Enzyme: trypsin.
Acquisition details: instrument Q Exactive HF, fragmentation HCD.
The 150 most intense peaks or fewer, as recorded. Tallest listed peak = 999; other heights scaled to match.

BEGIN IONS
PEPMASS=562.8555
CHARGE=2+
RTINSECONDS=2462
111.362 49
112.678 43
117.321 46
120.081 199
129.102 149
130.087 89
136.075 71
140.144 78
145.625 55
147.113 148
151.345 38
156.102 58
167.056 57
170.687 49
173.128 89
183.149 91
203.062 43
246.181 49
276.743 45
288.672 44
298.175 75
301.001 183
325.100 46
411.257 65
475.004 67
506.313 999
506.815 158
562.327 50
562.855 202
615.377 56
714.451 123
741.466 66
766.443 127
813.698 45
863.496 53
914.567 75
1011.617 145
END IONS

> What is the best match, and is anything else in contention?
IPK[Lactyl]VQQLVK
Match confidence: strong

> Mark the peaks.
* 129.102 = y1-H2O
* 130.087 = y1-NH3
* 147.113 = y1
* 183.149 = a2
* 246.181 = y2
* 298.175 = int PK[Lactyl]
* 411.257 = b3
* 506.313 = y8^2
* 506.815 = y8^2 iso1
* 562.855 = precursor^2
* 615.377 = y5
* 714.451 = y6
* 766.443 = b6
* 914.567 = y7
* 1011.617 = y8

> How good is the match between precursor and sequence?
From the calculated m/z, 562.8555, an error of 0.0 ppm follows.

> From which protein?
Endoplasmic reticulum chaperone BIP (M4XXP6, Frankliniella occidentalis), residues 369 to 377; it is shared, with other genes numbering 2.

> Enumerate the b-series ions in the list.
b3 and b6.

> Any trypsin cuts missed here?
No site was missed.